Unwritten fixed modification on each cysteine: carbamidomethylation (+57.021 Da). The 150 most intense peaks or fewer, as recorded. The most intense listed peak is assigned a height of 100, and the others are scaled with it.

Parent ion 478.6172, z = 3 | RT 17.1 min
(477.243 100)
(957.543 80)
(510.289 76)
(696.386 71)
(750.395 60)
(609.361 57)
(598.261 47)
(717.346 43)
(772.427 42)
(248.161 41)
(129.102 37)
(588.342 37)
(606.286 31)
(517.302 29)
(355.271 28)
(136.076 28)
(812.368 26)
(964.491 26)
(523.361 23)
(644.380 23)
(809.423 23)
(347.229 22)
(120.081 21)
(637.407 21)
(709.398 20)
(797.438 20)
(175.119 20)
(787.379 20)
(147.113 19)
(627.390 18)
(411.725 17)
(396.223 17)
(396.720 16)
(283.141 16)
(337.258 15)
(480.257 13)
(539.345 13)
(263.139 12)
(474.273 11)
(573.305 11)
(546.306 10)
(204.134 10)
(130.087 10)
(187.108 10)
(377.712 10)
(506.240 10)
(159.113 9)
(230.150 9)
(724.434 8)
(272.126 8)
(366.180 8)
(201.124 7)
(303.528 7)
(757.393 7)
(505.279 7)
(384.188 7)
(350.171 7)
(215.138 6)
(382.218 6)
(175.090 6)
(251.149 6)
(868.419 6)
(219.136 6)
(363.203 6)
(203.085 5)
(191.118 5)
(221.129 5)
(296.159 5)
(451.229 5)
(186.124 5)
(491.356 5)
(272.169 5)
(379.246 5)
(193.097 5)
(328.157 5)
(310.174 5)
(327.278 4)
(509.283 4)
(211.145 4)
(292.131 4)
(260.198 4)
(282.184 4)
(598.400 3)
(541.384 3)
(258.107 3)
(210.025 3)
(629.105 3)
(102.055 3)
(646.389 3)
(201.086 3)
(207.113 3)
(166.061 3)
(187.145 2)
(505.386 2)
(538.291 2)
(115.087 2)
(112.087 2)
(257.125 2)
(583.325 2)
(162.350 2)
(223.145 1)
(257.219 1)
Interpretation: KILPANTSVYVTK (0.99)
Mods: none
Monoisotopic mass: 1432.8290 Da
Mass error: +0.6 ppm
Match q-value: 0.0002
Protein: Uncharacterized protein (CHLRE_06g272850v5, A8HVP7)
Taxon: Chlamydomonas reinhardtii
Peak labels:
mz,ion
510.289,y(4)
696.386,y(6)
609.361,y(5)
248.161,y(2)
129.102,y(1)-H2O
355.271,b(3)
136.076,imm(Y)
523.361,b(5)
347.229,y(3)
637.407,b(6)
797.438,y(7)
147.113,y(1)
396.223,int LPAN
283.141,int PAN
337.258,b(3)-H2O
130.087,y(1)-NH3
230.150,y(2)-H2O
384.188,int PANT
350.171,int SVY
327.278,a(3)
282.184,int LPA

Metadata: The sample is from Chlamydomonas reinhardtii. Sample details: material: cells, membrane-enriched pellet; treatment: UV-B; time: 16 h; medium: High Salt Medium. Digest: trypsin. The measurements were made on Q Exactive HF.